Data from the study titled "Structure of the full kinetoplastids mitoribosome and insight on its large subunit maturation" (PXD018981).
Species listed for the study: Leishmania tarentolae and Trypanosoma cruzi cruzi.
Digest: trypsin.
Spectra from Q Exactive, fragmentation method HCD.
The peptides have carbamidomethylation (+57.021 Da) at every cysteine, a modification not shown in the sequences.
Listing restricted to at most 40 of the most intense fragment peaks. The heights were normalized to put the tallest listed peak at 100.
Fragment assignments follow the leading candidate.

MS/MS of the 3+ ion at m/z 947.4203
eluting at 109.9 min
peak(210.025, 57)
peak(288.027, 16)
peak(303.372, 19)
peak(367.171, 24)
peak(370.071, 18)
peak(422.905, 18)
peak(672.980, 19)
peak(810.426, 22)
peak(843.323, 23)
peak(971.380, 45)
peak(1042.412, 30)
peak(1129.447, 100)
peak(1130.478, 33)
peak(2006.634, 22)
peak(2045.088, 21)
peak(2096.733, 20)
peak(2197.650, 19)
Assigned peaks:
843.32: y7
971.38: y9
1042.41: y10
1129.45: y11
Candidates, best first:
1. QRTDLSHIEDMGSQISAGAGCCGFSR	low
Precursor neutral mass: 2839.239 Da